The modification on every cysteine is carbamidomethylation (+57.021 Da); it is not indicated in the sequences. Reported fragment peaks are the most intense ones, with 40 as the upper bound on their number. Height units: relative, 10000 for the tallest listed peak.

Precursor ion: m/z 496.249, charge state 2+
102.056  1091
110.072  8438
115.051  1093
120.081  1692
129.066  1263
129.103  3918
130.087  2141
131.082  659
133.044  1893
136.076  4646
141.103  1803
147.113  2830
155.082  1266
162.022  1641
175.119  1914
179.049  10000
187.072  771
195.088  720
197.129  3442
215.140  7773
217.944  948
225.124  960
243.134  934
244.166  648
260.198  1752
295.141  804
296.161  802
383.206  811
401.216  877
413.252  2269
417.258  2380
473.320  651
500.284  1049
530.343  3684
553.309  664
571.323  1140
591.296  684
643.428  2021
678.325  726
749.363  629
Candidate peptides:
1) EIASK(+114.04)GLC	almost certain
Mods: a diglycine remnant of ubiquitin on K5 | Formula: C40H70N12O15S | Monoisotopic mass: 990.4804 Da | Intensity explained: 37% | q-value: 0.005 | Source protein: Structural maintenance of chromosomes protein 4 (SMC4, Q9NTJ3) | Location: 1281-1288 | Organism: Homo sapiens | Neutral mass: 990.483 Da | Residues the ladder does not order: E1-I2, K5-L7
Ion assignments: y1 179.05 | y4 591.30 | y5 678.33 | y6 749.36 | b2 243.13 | b2-H2O 225.12 | b3-H2O 296.16 | a1 102.06 | a2 215.14 | int. ASK(+114.04)-H2O 383.21 | int. ASK(+114.04) 401.22 | int. K(+114.04)GL 413.25 | int. SK(+114.04)GL 500.28 | imm. C(cam) 133.04

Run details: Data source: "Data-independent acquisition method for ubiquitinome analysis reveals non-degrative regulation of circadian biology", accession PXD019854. Species: Homo sapiens. The proteins were cleaved with trypsin. Instrument and fragmentation method: Q Exactive, HCD.